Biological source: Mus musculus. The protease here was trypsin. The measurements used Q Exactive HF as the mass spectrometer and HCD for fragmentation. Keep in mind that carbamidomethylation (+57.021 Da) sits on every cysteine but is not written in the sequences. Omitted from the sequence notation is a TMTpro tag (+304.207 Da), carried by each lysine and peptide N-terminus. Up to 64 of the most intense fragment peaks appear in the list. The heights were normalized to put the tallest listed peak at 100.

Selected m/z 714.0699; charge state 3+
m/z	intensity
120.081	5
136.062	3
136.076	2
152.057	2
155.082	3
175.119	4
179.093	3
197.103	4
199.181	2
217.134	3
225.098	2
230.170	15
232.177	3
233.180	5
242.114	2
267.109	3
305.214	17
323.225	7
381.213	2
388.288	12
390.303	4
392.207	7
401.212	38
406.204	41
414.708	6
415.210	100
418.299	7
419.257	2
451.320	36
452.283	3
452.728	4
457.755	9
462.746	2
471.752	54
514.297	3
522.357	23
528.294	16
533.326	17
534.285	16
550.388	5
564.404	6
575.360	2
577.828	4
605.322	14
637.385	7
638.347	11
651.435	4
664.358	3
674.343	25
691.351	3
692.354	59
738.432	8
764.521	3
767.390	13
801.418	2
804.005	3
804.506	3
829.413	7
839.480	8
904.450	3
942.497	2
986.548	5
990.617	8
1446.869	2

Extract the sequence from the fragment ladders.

The precursor ion (m/z 714.0699, charge 3+) has a neutral mass of 2139.188 Da.

y series (read from the C-terminus; start 19.018, water plus a proton):
y1 451.320: +432.302 = K(+304.21)
y2 522.357: +71.037 = A
y3 637.385: +115.028 = D
y4 738.432: +101.047 = T
y5 839.480: +101.048 = T
y6 986.548: +147.068 = F
How far from the last y ion to MH+? 1153.65 = a stretch of undetermined residues

b ladder from the N-terminus, baseline proton = 1.007:
b1 419.257: +418.250 = N with the terminal +304.21
b2 534.285: +115.028 = D
b3 605.322: +71.037 = A
b4 692.354: +87.032 = S
b5 829.413: +137.059 = H
b6 942.497: +113.084 = L/I

The complement of y 986.548 lies 212.16 from b 942.497: perhaps L/I + V (order unknown)

Putting the steps together: NDASHL<gap 212.16>FTTDAK. This is not a full sequence. Leu and Ile weigh the same, so both are written L.

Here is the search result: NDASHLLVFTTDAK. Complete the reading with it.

The gap of 212.16 is LV, calculated 212.152.
The whole peptide comes to 2139.182 Da, against 2139.188 measured.

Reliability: confident, 99%
Marked peaks:
mz,ion
451.320,y1
522.357,y2
637.385,y3
738.432,y4
839.480,y5
986.548,y6
419.257,b1
534.285,b2
605.322,b3
692.354,b4
829.413,b5
415.210,b5++
942.497,b6
471.752,b6++
528.294,b7++
577.828,b8++
674.343,b4-H2O
406.204,b5-H2O++
462.746,b6-H2O++
801.418,b12-NH3++
664.358,a4
197.103,internal-SH-CO
225.098,internal-SH
120.081,Imm-F
305.214,tag ion